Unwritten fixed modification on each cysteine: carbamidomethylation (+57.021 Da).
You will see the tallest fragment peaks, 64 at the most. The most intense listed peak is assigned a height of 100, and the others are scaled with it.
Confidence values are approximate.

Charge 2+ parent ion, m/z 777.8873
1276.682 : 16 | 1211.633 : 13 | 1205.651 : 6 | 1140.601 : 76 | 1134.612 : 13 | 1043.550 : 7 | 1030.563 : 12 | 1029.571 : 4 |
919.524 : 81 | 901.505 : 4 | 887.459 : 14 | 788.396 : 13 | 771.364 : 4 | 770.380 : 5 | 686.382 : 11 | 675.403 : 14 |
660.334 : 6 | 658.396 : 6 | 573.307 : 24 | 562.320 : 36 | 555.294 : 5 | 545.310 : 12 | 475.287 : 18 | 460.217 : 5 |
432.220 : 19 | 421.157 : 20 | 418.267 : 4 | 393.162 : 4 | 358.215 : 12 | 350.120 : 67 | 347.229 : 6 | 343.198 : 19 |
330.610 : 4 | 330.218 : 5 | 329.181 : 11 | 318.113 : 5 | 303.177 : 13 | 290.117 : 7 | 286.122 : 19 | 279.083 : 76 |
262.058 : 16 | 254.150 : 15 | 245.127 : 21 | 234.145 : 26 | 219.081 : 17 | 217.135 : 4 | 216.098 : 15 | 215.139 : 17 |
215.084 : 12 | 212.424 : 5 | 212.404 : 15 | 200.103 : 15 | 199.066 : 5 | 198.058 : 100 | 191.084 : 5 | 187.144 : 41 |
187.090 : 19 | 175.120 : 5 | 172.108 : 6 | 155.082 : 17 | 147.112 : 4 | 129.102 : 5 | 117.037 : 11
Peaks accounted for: 129.102 (y(1)-H2O+), 147.112 (y(1)+), 215.084 (b(2)-CH4SO+), 216.098 (int(SGA)), 234.145 (y(2)+), 279.083 (b(2)+), 286.122 (b(3)-CH4SO+), 290.117 (int(M[+15.9949]AA)), 329.181 (int(ISGA)), 347.229 (y(3)+), 350.120 (b(3)+), 358.215 (int(PFI)), 393.162 (a(4)+), 418.267 (y(4)+), 421.157 (b(4)+), 460.217 (int(SQPF)), 475.287 (y(5)+), 562.320 (y(6)+), 675.403 (y(7)+), 901.505 (y(9)-H2O+), 919.524 (y(9)+), 1029.571 (y(10)-H2O+), 1030.563 (y(10)-NH3+), 1134.612 (y(11)+), 1205.651 (y(12)+), 1276.682 (y(13)+)
Candidates:
- MM[+15.9949]AASQPFISGAISK (70%)
- M[+15.9949]MAASQPFISGAISK (25%)
The site of the modification is ambiguous.
Neutral mass: 1553.760 Da

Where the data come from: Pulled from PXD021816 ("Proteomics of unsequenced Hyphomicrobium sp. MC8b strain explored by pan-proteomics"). Species of origin: Hyphomicrobium sp. MC8b. Recorded for this sample: strain: MC8b; material: cells; medium: mineral minimal medium; time: exponential phase; genome: PRJEB40967. Protein digestion was performed with trypsin. The peptides were measured on Q Exactive HF.